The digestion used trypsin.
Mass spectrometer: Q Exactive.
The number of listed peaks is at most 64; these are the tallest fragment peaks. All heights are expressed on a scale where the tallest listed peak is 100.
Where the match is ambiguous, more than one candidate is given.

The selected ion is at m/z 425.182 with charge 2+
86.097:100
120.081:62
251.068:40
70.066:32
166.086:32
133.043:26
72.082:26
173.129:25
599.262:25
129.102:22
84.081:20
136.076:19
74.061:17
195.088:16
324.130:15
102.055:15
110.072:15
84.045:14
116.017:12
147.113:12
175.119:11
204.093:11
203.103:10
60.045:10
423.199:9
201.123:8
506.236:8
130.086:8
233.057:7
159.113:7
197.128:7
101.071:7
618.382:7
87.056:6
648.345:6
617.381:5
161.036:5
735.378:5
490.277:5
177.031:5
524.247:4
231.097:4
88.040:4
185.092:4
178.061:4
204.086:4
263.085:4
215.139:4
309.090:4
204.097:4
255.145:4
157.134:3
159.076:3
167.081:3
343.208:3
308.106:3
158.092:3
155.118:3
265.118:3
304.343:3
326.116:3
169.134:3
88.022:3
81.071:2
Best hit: GHEVTC[+57.0215]F (likely)
Observed mass: 848.349 Da
Matched peaks:
| m/z | ion |
|---|---|
| 72.082 | Imm-V |
| 74.061 | Imm-T |
| 84.045 | Imm-E-H2O |
| 102.055 | Imm-E |
| 110.072 | Imm-H |
| 120.081 | Imm-F |
| 133.043 | Imm-C(cam) |
| 166.086 | y1 |
| 195.088 | b2 |
| 308.106 | y2-H2O |
| 324.130 | b3 |
| 326.116 | y2 |
| 423.199 | b4 |
| 506.236 | b5-H2O |
| 524.247 | b5 |